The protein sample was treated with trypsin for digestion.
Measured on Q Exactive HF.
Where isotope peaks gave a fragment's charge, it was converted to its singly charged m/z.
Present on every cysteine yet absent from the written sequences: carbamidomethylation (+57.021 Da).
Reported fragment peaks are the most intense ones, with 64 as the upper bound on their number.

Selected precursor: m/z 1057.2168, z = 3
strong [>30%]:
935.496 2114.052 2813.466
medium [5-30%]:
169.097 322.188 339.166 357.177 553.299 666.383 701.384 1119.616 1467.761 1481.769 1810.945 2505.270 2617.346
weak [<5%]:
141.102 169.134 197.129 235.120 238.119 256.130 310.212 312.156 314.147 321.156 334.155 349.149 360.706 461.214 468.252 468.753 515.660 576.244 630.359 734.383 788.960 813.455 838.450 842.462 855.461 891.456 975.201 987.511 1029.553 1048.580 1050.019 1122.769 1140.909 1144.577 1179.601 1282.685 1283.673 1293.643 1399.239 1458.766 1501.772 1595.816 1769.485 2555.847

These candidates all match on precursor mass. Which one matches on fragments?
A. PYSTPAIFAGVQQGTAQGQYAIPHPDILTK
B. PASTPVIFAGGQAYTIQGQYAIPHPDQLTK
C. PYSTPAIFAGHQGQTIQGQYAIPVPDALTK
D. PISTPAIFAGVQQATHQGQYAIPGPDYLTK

Option B.

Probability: 99%
Annotation: a2+ = 141.102, b2+ = 169.097, int. PV-CO = 169.134, int. PV = 197.129, int. PH = 235.120, b3-H2O+ = 238.119, b3+ = 256.130, int. PVI = 310.212, int. QGQ = 314.147, b4-H2O+ = 339.166, int. GQY = 349.149, b4+ = 357.177, y8++ = 468.252, y8++ iso1 = 468.753, b6+ = 553.299, b7+ = 666.383, y6+ = 701.384, y13++ = 734.383, b8+ = 813.455, y7+ = 838.450, y8+ = 935.496, y9+ = 1048.580, y10+ = 1119.616, y11+ = 1282.685, y13+ = 1467.761, y14+ = 1595.816, y24+ = 2617.346, y26+ = 2813.466